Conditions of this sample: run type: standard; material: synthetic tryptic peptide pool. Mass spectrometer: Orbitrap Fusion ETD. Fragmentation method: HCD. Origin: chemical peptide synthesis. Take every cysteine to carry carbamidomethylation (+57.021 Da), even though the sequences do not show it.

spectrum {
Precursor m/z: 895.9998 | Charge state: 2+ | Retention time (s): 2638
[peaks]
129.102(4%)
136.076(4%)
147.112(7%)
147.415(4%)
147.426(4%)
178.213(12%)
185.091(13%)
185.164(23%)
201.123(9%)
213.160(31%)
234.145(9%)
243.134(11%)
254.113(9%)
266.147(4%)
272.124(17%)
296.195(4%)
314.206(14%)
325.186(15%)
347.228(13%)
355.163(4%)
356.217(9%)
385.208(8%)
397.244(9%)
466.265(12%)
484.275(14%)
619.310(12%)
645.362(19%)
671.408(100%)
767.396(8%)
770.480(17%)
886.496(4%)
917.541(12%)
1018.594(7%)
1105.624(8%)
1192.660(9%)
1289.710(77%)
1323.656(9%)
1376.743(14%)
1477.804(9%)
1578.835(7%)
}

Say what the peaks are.
147.112	y(1) +K
234.145	y(2) +S
347.228	y(3) +L
671.408	y(6) +PNI
770.480	y(7) +V
917.541	y(8) +F
1018.594	y(9) +T
1105.624	y(10) +S
1192.660	y(11) +S
1289.710	y(12) +P
645.362	y(12)++
1376.743	y(13) +S
1578.835	y(15) +TT
213.160	b(2) +IV
314.206	b(3) +T
129.102	y(1)-H2O
296.195	b(3)-H2O
397.244	b(4)-H2O
484.275	b(5)-H2O
185.164	a(2)
185.091	internal SP
201.123	internal VT
254.113	internal SPS-H2O
272.124	internal SPS
325.186	internal PNI
619.310	internal PSSTFV

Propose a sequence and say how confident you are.
IVTTSPSSTFVPNILSK, 99%

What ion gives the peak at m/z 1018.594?
m/z: 1018.594 | Ion: y(9) | Description: the last 9 residues (TFVPNILSK), charge 1+